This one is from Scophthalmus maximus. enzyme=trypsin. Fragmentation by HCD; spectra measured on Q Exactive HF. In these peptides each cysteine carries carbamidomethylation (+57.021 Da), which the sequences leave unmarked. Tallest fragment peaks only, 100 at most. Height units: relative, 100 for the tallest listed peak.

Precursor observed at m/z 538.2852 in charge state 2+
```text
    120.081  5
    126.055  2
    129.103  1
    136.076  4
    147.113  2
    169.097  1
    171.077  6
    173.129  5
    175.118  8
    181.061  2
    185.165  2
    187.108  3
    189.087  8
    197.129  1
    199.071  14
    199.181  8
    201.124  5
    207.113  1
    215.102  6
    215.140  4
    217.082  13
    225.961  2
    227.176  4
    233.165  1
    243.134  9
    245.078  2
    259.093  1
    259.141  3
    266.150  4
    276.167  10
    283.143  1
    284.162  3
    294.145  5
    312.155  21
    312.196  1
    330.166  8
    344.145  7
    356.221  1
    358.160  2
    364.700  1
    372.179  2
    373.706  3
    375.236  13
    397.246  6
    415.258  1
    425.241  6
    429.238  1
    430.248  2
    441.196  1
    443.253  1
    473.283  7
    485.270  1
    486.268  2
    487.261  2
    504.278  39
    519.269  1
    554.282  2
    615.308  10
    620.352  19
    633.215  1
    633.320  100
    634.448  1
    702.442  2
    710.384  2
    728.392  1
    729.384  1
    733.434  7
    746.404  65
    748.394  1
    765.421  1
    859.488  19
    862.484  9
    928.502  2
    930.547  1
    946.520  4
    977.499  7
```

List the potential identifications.
- ESLLEEVTR | confident, 99%

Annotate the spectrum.
175.12 y1+, 276.17 y2+, 375.24 y3+, 504.28 y4+, 633.32 y5+, 746.40 y6+, 373.71 y6++, 859.49 y7+, 430.25 y7++, 946.52 y8+, 217.08 b2+, 330.17 b3+, 443.25 b4+, 259.14 y2-NH3+, 486.27 y4-H2O+, 615.31 y5-H2O+, 728.39 y6-H2O+, 729.38 y6-NH3+, 364.70 y6-H2O++, 928.50 y8-H2O+, 199.07 b2-H2O+, 312.16 b3-H2O+, 425.24 b4-H2O+, 554.28 b5-H2O+, 189.09 a2+, 415.26 a4+, 173.13 int SL-CO, 199.18 int LL-CO, 201.12 int SL, 215.14 int LE-CO, 227.18 int LL, 243.13 int LE, 259.09 int EE, 358.16 int EEV, 372.18 int LEE
Likely also present: VDEIFGQLR (2+, m/z 538.79): 215.10 b2+, 344.15 b3+, 473.28 y4+, 620.35 y5+, 733.43 y6+, 862.48 y7+, 977.50 y8+